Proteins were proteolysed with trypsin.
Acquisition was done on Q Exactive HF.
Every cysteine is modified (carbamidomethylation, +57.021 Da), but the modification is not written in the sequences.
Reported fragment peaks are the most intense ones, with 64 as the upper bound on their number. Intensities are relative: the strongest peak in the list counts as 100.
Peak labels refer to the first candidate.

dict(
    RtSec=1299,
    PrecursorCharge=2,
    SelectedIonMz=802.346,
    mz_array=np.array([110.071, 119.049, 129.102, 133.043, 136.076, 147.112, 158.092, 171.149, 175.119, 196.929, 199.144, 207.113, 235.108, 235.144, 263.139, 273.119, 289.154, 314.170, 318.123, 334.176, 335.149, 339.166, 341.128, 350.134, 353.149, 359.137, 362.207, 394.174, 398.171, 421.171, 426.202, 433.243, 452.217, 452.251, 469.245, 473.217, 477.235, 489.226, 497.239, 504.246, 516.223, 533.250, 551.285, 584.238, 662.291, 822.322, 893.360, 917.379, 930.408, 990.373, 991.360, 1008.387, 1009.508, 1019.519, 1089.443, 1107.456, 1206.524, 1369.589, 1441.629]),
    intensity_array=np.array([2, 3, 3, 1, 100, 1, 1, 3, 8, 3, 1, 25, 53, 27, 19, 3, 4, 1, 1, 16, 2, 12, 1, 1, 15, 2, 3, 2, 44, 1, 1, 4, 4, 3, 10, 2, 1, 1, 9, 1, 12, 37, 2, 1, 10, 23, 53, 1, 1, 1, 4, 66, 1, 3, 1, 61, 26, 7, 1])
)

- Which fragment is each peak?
  175.119,y1
335.149,y2
533.250,y4
662.291,y5
822.322,y6
893.360,y7
1008.387,y8
1107.456,y9
1206.524,y10
1369.589,y11
235.108,b2
398.171,b3
497.239,b4
158.092,y1-NH3
318.123,y2-NH3
516.223,y4-NH3
990.373,y8-H2O
991.360,y8-NH3
1089.443,y9-H2O
207.113,a2
469.245,a4
171.149,internal VV-CO
199.144,internal VV
235.144,internal YV-CO
263.139,internal YV
314.170,internal VVD
334.176,internal AYV
341.128,internal PTC-H2O
359.137,internal PTC
362.207,internal YVV
433.243,internal AYVV
477.235,internal YVVD
133.043,immonium C(cam)
136.076,immonium Y

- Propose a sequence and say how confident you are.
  {"YAYVVDACQ[+0.9840]PTCR": "firm"}